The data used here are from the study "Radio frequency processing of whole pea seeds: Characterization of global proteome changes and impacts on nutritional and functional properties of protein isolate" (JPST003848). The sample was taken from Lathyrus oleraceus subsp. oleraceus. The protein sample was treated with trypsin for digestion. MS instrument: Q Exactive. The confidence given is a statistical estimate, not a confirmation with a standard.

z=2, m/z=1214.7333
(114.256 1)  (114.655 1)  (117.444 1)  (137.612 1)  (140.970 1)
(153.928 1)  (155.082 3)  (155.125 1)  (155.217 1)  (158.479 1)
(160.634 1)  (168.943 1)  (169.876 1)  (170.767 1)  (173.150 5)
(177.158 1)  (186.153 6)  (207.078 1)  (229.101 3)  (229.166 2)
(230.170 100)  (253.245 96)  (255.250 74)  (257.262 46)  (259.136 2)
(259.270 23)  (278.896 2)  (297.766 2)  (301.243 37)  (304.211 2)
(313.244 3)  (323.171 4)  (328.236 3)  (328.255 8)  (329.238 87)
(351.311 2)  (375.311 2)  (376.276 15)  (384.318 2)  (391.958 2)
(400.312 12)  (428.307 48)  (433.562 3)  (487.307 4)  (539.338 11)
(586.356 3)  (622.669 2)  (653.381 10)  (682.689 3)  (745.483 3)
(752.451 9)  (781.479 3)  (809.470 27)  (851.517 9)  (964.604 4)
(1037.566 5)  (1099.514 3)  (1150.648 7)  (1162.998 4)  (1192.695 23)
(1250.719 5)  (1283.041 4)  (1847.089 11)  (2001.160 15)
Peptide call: [TMT6plex]-VVPGPAEK[TMT6plex]PMIVVNYK[TMT6plex] (99%)
Monoisotopic mass: 2427.4532 Da
Error: -0.5 ppm
Share of listed intensity explained: 55%
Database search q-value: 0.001
Protein: Heat shock protein hsp70 (hsp70, Q40980)
Position in protein: 96-111
Residues the ladder does not order: P3-G4, P5-K8, P9-M10
Fragment matches: 230.170 (cleaved tag), 301.243 (a(1)), 323.171 (internal PGPA), 329.238 (b(1)), 376.276 (y(1)), 400.312 (a(2)), 428.307 (b(2)), 539.338 (y(2)), 586.356 (internal K[TMT6plex]PM), 653.381 (y(3)), 752.451 (y(4)), 809.470 (internal PGPAEK[TMT6plex]), 851.517 (y(5)), 964.604 (y(6)), 1192.695 (y(8)), 1847.089 (y(12)), 2001.160 (y(14))